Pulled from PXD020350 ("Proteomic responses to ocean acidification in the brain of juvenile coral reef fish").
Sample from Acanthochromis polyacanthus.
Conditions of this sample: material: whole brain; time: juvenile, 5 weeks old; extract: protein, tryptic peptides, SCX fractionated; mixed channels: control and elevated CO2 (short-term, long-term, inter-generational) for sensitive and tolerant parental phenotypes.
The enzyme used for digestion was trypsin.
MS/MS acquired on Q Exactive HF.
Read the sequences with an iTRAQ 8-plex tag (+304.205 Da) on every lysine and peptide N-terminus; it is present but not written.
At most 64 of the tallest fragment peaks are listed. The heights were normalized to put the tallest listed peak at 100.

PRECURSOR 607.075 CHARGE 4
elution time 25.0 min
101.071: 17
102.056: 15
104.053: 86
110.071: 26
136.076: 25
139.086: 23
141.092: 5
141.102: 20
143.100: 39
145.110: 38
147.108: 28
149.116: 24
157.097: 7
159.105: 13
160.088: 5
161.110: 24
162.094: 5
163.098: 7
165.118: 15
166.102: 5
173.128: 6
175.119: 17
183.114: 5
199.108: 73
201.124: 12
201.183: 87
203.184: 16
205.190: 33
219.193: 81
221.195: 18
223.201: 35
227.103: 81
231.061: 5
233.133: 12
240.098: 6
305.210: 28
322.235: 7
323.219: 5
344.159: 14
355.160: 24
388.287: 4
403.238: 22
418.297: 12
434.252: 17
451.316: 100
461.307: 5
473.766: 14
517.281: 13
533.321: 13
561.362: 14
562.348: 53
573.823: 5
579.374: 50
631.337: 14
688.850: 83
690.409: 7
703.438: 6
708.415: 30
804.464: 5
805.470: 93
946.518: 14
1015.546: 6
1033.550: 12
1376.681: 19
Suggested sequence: RLEAGDSIDDLMPEQK (99%)
Protein: creatine kinase (CKB, A0A3Q1GAZ8); Organism: Acanthochromis polyacanthus; Neutral mass: 2424.271 Da
What each peak is:
101.071: Q immonium
102.056: E immonium
104.053: M immonium
305.210: whole tag
355.160: internal PEQ
403.238: y4^2
451.316: y1
461.307: b1
473.766: b6^2
517.281: b7^2
561.362: y2-18
562.348: y2-17
573.823: b8^2
579.374: y2
631.337: b9^2
688.850: b10^2
690.409: y3-18
703.438: b3
708.415: y3
805.470: y4
946.518: b6
1015.546: b7-18
1033.550: b7
1376.681: b10